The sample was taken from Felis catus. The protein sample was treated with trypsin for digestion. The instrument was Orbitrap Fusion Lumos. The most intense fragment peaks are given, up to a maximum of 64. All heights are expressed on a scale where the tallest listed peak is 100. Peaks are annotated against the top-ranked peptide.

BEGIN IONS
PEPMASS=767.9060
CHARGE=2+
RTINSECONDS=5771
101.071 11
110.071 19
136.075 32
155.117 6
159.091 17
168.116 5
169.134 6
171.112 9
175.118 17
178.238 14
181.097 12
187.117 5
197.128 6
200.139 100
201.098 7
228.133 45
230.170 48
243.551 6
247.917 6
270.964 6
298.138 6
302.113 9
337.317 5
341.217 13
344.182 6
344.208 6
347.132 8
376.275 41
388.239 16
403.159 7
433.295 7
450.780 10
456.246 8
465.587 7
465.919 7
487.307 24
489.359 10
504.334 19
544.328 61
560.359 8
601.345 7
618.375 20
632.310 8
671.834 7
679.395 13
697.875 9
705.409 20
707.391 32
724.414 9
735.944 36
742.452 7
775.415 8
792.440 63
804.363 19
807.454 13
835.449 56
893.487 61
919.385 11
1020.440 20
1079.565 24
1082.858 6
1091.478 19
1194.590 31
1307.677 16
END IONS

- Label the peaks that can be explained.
  y1 +K[TMT6plex]	376.275
y2 +Q	504.334
y3 +N	618.375
y4 +S	705.409
y5 +S	792.440
y6 +T	893.487
y7 +W	1079.565
y8 +D	1194.590
y9 +L	1307.677
b2 +NI	228.133
b3 +L	341.217
b4 +D	456.246
y2-NH3	487.307
y3-NH3	601.345
y5-NH3	775.415
a2	200.139
int DW	302.113
int DWT	403.159
Q immonium	101.071
W immonium	159.091
tag ion	230.170

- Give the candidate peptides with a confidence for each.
  NILDWTSSNQK[TMT6plex]
ID confidence: firm, 99%

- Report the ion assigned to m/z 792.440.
  m/z 792.440 is labelled y5, which refers to the last 5 residues (SSNQK), charge 1+.